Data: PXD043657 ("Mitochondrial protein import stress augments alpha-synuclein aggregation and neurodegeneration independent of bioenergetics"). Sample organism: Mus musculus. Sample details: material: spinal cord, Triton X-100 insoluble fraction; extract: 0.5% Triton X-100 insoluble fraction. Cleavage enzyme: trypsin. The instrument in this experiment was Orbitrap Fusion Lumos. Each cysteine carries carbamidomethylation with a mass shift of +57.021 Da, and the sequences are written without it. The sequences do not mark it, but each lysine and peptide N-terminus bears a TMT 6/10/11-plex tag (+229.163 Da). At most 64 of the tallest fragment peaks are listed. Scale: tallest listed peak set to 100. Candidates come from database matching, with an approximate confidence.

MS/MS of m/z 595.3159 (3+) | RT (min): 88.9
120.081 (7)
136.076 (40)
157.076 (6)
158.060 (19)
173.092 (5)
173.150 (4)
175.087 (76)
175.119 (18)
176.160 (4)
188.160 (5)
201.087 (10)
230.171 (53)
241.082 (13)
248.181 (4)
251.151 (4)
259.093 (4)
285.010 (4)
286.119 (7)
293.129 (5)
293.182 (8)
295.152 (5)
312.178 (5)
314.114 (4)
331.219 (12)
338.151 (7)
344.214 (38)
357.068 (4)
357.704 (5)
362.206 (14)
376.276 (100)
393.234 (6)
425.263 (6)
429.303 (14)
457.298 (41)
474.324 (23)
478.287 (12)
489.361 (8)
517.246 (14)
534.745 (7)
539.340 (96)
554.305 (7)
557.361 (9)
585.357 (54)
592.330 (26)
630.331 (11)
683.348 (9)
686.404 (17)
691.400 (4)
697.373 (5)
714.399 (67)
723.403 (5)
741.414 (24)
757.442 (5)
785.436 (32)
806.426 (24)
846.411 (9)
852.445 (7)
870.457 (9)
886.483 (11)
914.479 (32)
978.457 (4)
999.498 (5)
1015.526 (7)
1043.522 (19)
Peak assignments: 376.276: y1 +K; 539.340: y2 +Y; 741.414: y3 +W(+15.99); 870.457: y4 +E; 999.498: y5 +E; 344.214: b1 +N; 457.298: b2 +L; 585.357: b3 +Q; 714.399: b4 +E; 785.436: b5 +A; 914.479: b6 +E; 1043.522: b7 +E; 723.403: y3-H2O; 852.445: y4-H2O; 697.373: b4-NH3; 429.303: a2; 557.361: a3; 686.404: a4; 757.442: a5; 886.483: a6; 1015.526: a7; 173.092: int EA-CO; 201.087: int EA; 241.082: int EE-H2O; 259.093: int EE; 136.076: imm Y; 230.171: intact tag
Proposed peptide: NLQEAEEW(+15.99)YK, probability 0.90
Matched intensity: 65% | Bond coverage: 9 of 9 | Stretches of unproven order: none